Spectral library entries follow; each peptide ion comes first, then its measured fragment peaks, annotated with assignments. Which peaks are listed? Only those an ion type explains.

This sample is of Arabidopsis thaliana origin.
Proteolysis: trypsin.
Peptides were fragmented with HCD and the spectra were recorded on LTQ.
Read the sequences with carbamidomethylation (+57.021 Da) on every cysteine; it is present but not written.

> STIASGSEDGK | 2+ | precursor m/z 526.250
129.102|815 y1-H2O+
130.086|372 y1-NH3+
147.113|883 y1+
161.092|333 a2+
171.076|293 b2-H2O+
189.087|852 b2+
204.134|409 y2+
284.160|640 b3-H2O+
592.255|319 y6+
679.288|914 y7+
750.326|999 y8+
863.413|307 y9+
ID confidence: confident

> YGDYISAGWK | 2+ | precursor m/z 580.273
129.102|174 y1-H2O+
130.086|123 y1-NH3+
136.076|999 immonium Y
147.113|165 y1+
159.091|284 immonium W
221.092|108 b2+
336.118|174 b3+
548.283|165 y5+
996.474|105 y9+
ID confidence: confident

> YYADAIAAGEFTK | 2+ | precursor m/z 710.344
120.081|83 immonium F
129.102|77 y1-H2O+
130.086|41 y1-NH3+
136.075|999 immonium Y
147.113|96 y1+
207.112|36 int(YA-CO)
235.108|42 int(YA)
248.160|70 y2+
258.106|77 int(ADA)
299.138|971 a2+
327.133|354 b2+
329.145|40 int(AAGE)
350.134|97 int(YAD)
395.230|100 y3+
398.168|61 b3+
421.171|81 int(YADA)
513.192|54 b4+
556.237|43 a5+
581.292|148 y5+
584.234|45 b5+
652.328|175 y6+
723.366|367 y7+
836.449|169 y8+
907.488|113 y9+
1022.513|139 y10+
1093.550|319 y11+
ID confidence: confident

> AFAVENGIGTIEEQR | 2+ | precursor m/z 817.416
101.071|705 immonium Q
120.081|373 immonium F
175.119|465 y1+
191.117|311 a2+
219.112|674 b2+
290.149|999 b3+
303.176|227 y2+
561.263|228 y4+
832.414|842 y7+
945.503|181 y8+
1002.529|566 y9+
1116.563|383 y10+
1245.610|425 y11+
ID confidence: confident

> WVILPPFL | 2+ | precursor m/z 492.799
120.080|999 immonium F
132.101|577 y1+
159.091|168 immonium W
258.159|394 a2+
279.170|196 y2+
286.154|526 b2+
342.180|213 int(PPF)
376.221|136 y3+
399.238|447 b3+
473.275|631 y4+
512.321|672 b4+
609.375|298 b5+
ID confidence: confident